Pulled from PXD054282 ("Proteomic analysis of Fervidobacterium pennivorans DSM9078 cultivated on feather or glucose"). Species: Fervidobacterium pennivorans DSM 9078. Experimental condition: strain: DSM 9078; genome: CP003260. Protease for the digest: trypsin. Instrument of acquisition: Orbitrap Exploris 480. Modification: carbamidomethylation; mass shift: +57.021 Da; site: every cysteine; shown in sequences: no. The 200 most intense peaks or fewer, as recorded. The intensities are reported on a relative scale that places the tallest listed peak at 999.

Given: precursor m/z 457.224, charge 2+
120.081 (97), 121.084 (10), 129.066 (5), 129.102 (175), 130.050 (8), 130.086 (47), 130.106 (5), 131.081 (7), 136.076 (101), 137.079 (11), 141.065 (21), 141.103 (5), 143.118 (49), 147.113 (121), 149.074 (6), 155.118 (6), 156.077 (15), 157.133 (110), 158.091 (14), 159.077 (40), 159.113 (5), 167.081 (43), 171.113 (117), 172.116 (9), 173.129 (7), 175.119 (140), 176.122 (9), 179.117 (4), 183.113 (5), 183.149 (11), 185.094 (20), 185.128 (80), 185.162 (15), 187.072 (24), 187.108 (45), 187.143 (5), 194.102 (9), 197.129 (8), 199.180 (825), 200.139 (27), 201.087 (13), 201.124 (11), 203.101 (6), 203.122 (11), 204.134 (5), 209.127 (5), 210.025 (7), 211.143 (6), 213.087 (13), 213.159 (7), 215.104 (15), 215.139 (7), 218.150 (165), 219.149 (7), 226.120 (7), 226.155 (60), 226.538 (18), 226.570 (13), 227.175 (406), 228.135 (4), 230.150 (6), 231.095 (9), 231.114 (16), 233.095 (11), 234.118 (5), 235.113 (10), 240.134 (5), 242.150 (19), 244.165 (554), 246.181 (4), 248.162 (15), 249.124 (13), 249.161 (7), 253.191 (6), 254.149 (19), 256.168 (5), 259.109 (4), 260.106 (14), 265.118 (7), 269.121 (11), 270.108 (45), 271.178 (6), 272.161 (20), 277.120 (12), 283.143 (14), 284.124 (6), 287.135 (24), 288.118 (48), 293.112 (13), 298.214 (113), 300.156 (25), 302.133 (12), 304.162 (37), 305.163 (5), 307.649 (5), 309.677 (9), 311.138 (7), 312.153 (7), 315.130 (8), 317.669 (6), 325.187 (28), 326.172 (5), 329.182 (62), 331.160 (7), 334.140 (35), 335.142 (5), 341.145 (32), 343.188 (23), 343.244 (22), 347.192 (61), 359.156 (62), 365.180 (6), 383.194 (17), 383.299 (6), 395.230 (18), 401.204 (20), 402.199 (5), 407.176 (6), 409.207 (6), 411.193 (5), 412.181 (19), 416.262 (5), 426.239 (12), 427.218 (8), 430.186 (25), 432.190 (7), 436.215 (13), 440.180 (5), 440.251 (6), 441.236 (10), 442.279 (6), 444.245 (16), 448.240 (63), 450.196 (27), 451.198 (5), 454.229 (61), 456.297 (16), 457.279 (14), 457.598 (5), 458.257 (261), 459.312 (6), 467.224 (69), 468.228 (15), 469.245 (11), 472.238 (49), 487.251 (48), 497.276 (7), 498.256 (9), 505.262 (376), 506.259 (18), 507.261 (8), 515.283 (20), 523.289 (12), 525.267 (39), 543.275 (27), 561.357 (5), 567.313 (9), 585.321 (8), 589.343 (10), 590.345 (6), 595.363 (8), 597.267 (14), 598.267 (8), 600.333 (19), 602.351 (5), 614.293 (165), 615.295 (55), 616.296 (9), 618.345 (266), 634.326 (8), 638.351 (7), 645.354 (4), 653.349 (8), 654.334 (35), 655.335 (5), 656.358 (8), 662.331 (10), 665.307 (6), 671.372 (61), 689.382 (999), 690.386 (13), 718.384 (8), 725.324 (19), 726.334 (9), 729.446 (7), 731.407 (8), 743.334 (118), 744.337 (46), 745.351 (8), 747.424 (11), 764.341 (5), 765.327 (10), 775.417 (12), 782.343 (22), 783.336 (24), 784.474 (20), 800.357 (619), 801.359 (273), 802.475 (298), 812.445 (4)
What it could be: {"IGEFYER": "99%"}
Modifications: none | Formula: C42H60N10O13 | Theoretical neutral mass: 912.4341 Da | Backbone bonds with an ion: 6 of 6 | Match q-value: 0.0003 | Organism: Fervidobacterium pennivorans | Order taken from the database: none
Marked peaks:
120.081,imm(F)
121.084,imm(F) 13C
136.076,imm(Y)
137.079,imm(Y) 13C
143.118,a2
158.091,y1-NH3
171.113,b2
172.116,b2 13C
175.119,y1
176.122,y1 13C
272.161,a3
287.135,y2-NH3
300.156,b3
304.162,y2
305.163,y2 13C
307.649,y4^2
334.140,GEF internal
335.142,GEF internal 13C
440.180,EFY internal
450.196,y3-NH3
451.198,y3-NH3 13C
467.224,y3
468.228,y3 13C
597.267,y4-NH3
598.267,y4-NH3 13C
614.293,y4
615.295,y4 13C
616.296,y4 13C2
725.324,y5-H2O
726.334,y5-H2O 13C
743.334,y5
744.337,y5 13C
782.343,y6-H2O
783.336,y6-NH3
800.357,y6
801.359,y6 13C